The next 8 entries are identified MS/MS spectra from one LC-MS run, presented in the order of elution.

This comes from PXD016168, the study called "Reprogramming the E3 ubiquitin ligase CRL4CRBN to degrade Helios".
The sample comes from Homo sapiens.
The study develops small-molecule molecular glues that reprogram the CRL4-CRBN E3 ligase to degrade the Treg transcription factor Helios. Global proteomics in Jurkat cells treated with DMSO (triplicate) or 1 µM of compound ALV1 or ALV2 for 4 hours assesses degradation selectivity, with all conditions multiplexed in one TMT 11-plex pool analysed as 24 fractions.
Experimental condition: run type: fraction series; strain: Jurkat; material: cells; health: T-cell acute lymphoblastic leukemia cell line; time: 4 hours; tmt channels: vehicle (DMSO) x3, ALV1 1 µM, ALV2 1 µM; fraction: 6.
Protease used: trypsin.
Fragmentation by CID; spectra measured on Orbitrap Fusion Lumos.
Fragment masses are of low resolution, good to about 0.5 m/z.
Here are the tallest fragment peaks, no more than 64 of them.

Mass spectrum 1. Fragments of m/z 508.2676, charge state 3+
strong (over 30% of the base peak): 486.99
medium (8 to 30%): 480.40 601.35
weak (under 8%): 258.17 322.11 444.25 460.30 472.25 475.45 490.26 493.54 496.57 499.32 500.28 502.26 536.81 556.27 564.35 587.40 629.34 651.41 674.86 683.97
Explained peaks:
322.11 y2 +M[+15.9949]R
564.35 y4 +LE
480.40 b6^2
601.35 b8^2 +LE
502.26 precursor-18^3
Peptide: [+229.1629]-RPYPTDLEM[+15.9949]R
Reliability: probable
Error: -0.2 ppm; Species: Homo sapiens

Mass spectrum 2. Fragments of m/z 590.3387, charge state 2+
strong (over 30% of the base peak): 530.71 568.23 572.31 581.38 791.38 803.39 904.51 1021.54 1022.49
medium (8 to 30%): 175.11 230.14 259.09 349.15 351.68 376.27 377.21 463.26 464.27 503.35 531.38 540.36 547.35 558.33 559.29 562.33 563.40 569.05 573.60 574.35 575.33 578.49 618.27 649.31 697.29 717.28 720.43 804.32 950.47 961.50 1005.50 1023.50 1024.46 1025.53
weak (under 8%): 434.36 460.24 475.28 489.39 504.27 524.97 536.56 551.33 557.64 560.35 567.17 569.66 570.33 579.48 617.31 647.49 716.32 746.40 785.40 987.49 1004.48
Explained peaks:
175.11 y1 +R
460.24 y4 +ALT
531.38 y5 +A
618.27 y6 +S
746.40 y7 +Q
803.39 y8 +G
377.21 b1 +[+229.1629]-F
434.36 b2 +G
562.33 b3 +Q
649.31 b4 +S
720.43 b5 +A
791.38 b6 +A
904.51 b7 +L
1005.50 b8 +T
259.09 y2-17
785.40 y8-18
987.49 b8-18
349.15 a1
581.38 precursor-18^2
804.32 y8 13C
Peptide: [+229.1629]-FGQSAALTR
Reliability: secure
Error: +1.5 ppm; Species: Homo sapiens

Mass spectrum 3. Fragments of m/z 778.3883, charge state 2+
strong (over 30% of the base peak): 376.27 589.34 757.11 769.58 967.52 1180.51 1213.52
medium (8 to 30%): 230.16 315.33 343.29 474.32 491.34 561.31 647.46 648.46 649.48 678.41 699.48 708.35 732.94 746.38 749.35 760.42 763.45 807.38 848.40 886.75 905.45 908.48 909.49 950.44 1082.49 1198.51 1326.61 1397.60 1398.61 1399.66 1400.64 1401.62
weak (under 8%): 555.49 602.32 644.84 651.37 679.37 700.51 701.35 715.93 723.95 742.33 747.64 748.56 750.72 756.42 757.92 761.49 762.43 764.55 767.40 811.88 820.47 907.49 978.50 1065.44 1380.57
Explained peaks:
376.27 y1 +K[+229.1629]
491.34 y2 +D
651.37 y3 +C[+57.0215]
708.35 y4 +G
807.38 y5 +V
967.52 y6 +C[+57.0215]
1082.49 y7 +D
1213.52 y8 +M
343.29 b1 +[+229.1629]-I
474.32 b2 +M
589.34 b3 +D
749.35 b4 +C[+57.0215]
848.40 b5 +V
905.45 b6 +G
1180.51 b8 +C[+57.0215]D
950.44 y6-17
315.33 a1
561.31 a3
820.47 a5
769.58 precursor-18^2
Peptide: [+229.1629]-IMDC[+57.0215]VGC[+57.0215]DK[+229.1629]
Reliability: secure
Error: +0.7 ppm; Species: Homo sapiens

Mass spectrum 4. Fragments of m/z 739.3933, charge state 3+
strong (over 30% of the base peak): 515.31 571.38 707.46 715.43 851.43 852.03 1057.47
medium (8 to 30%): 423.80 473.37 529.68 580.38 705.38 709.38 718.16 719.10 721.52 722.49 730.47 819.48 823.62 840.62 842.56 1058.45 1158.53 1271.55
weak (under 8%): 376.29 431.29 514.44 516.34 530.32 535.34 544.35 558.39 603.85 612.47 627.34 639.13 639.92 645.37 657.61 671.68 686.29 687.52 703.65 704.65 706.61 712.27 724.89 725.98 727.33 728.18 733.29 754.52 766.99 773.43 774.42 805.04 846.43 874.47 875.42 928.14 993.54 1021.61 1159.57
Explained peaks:
1057.47 y9
1158.53 y10 +T
1271.55 y11 +L
754.52 y13^2 +HV
851.43 y15^2 +PP
515.31 b3 +[+229.1629]-GID
612.47 b4 +P
709.38 b5 +P
846.43 b6 +H
423.80 b6^2
473.37 b7^2 +V
580.38 b9^2 +LT
766.99 b12^2 +PEM[+15.9949]
823.62 b13^2 +I
1021.61 b17^2
842.56 y15-18^2
571.38 y5 or b9-18^2
516.34 b3 13C
1058.45 y9 13C
Peptide: [+229.1629]-GIDPPHVLTPEM[+15.9949]IPPSDR
Reliability: secure
Error: +3.2 ppm; Species: Homo sapiens

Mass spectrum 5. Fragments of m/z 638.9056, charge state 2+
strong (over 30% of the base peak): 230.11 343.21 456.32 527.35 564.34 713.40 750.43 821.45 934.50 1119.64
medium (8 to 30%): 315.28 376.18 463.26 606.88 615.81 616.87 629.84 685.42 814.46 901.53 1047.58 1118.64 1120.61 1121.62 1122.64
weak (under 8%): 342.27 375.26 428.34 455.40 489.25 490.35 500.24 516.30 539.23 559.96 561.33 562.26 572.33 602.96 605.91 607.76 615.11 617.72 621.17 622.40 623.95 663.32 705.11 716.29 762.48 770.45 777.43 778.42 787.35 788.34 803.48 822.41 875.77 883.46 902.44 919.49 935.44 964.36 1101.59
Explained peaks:
376.18 y1 +K[+229.1629]
463.26 y2 +S
564.34 y3 +T
750.43 y4 +W
821.45 y5 +A
934.50 y6 +I
343.21 b1 +[+229.1629]-I
456.32 b2 +I
527.35 b3 +A
713.40 b4 +W
814.46 b5 +T
901.53 b6 +S
803.48 y5-18
883.46 b6-18
315.28 a1
428.34 a2
685.42 a4
629.84 precursor-18^2
822.41 y5 13C
902.44 b6 13C
935.44 y6 13C
Peptide: [+229.1629]-IIAWTSK[+229.1629]
Reliability: secure
Error: +0.8 ppm; Species: Homo sapiens

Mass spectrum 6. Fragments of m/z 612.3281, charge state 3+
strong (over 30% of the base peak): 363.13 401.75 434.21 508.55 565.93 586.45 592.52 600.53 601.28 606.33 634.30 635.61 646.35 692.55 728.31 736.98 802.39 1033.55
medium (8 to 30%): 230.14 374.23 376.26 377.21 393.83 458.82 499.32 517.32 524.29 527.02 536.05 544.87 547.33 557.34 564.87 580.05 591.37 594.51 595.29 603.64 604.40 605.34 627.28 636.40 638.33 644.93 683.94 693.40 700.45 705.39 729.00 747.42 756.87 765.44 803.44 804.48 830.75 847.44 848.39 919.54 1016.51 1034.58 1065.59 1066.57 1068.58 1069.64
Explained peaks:
363.13 y3 +GMR
434.21 y4 +A
547.33 y5 +L
634.30 y6 +S
705.39 y7 +A
802.39 y8 +P
401.75 y8^2
458.82 y9^2 +N
544.87 y11^2 +GD
499.32 b3 +[+229.1629]-VVA
646.35 b4 +F
747.42 b5 +T
919.54 b7 +GD
1033.55 b8 +N
517.32 b8^2
565.93 b9^2 +P
601.28 b10^2 +A
644.93 b11^2 +S
736.98 b13^2 +LA
765.44 b14^2 +G
592.52 b10-18^2
692.55 b12-18^2
606.33 precursor-18^3
803.44 y8 13C
1034.58 b8 13C
Peptide: [+229.1629]-VVAFTGDNPASLAGMR
Reliability: secure
Error: +0.8 ppm; Species: Homo sapiens

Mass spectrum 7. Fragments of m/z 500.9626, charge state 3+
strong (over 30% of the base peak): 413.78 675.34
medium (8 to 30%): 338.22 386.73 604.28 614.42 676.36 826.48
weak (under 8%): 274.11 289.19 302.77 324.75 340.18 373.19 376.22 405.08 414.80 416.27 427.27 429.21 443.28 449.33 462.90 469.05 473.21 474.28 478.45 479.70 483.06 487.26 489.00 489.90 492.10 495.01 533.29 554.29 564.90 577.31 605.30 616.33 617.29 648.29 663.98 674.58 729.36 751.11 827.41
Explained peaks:
274.11 y2 +VR
487.26 y4 +NV
616.33 y5 +E
729.36 y6 +L
826.48 y7 +P
413.78 y7^2
449.33 y8^2 +A
604.28 b4
675.34 b5 +A
338.22 b5^2
386.73 b6^2 +P
443.28 b7^2 +L
614.42 b10^2 +ENV
663.98 b11^2 +V
617.29 y5 13C
676.36 b5 13C
827.41 y7 13C
Peptide: [+229.1629]-VFGAAPLENVVR
Reliability: secure
Error: -0.2 ppm; Species: Homo sapiens

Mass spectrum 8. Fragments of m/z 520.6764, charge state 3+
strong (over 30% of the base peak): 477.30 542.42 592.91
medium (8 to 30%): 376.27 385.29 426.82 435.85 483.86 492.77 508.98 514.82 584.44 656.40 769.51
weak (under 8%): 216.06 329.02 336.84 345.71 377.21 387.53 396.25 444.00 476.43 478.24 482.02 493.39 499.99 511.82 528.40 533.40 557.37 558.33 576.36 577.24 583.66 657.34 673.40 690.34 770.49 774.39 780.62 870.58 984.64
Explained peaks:
376.27 y1 +K[+229.1629]
477.30 y2 +T
576.36 y3 +V
690.34 y4 +N
345.71 y4^2
396.25 y5^2 +T
557.37 b3 +[+229.1629]-TLI
656.40 b4 +V
769.51 b5 +L
385.29 b5^2
870.58 b6 +T
435.85 b6^2
984.64 b7 +N
492.77 b7^2
542.42 b8^2 +V
592.91 b9^2 +T
444.00 y6-18^2
426.82 b6-18^2
483.86 b7-18^2
533.40 b8-18^2
514.82 precursor-18^3
377.21 y1 13C
478.24 y2 13C
577.24 y3 13C
657.34 b4 13C
770.49 b5 13C
Peptide: [+229.1629]-TLIVLTNVTK[+229.1629]
Reliability: secure
Error: +0.6 ppm; Species: Homo sapiens